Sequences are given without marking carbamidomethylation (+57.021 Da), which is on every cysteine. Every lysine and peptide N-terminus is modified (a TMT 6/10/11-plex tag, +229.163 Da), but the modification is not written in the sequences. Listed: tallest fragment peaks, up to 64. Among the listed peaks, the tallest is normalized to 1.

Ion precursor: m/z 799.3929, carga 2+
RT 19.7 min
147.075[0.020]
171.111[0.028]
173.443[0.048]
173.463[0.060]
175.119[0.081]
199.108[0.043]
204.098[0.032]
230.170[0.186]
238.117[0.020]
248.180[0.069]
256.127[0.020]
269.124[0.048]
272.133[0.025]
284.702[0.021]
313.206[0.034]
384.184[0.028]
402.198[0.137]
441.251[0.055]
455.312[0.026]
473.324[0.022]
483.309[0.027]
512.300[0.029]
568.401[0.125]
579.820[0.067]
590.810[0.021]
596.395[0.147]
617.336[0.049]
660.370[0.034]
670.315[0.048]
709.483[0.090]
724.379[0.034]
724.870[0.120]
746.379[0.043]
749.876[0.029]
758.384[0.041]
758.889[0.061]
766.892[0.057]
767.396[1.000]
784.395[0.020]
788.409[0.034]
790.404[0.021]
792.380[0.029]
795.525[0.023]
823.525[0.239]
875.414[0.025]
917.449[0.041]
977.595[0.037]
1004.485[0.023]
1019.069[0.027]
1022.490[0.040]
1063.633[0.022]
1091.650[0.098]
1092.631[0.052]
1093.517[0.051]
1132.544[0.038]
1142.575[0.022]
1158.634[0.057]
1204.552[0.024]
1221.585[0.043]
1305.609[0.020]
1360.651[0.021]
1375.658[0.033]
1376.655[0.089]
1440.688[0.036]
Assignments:
767.396 → precursor-CH4SO^2+
230.170 → tag ion
175.119 → y1
1093.517 → y10
617.336 → y6
1221.585 → y11
746.379 → y7
1022.490 → y9
1132.544 → b9-CH4SO
788.409 → b5-CH4SO
512.300 → b3-CH4SO
875.414 → y8
272.133 → y2-NH3
1204.552 → y11-NH3
1004.485 → y9-H2O
Call: M(ox)QAFEESAGLNR, probability 0.90
Modifications: oxidation on M1; Chemical formula: C64[13C]4H109N18[15N]O23S; Precursor mass error: -3.5 ppm; Matched intensity: 40%; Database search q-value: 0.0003; Neutral mass: 1596.771 Da; Residues whose order the peaks leave open: S7-N11

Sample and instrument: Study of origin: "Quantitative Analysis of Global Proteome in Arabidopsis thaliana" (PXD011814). The sample was taken from Arabidopsis thaliana. Experimental condition: material: seedling. Digestion protease: trypsin. Run on Q Exactive, fragmented with HCD.